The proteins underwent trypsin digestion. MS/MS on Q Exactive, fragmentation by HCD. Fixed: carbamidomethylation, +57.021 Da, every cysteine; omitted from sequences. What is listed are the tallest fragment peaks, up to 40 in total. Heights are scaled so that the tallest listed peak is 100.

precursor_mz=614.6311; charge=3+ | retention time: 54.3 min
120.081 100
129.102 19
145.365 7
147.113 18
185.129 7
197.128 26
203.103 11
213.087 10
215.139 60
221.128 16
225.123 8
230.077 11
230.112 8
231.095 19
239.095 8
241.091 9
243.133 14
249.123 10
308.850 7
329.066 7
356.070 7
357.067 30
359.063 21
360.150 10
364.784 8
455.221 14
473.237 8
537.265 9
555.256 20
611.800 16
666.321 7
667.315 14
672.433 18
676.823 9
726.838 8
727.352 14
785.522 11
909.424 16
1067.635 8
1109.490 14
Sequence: ELFTEIAEDKEQFDK - firm, 99%
Modifications: none
Chemical formula: C82H124N18O30
Theoretical neutral mass: 1840.8731 Da
Precursor error: -0.9 ppm
Cleavages seen: 8 of 14
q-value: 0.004
Measured neutral mass: 1840.871 Da
Specificity: one end was not made by the enzyme
Peak assignments: 120.08: imm. F; 129.10: y1-18; 147.11: y1; 185.13: internal-IA; 203.10: internal-TE-28; 213.09: internal-TE-18; 215.14: a2; 221.13: internal-FT-28; 225.12: b2-18; 231.10: internal-TE; 243.13: b2; 249.12: internal-FT; 455.22: y7^2+; 473.24: b4-18; 537.27: y4; 555.26: y9^2+; 611.80: y10^2+; 666.32: y5; 667.32: y11-18^2+; 726.84: y12^2+; 909.42: y7; 1109.49: y9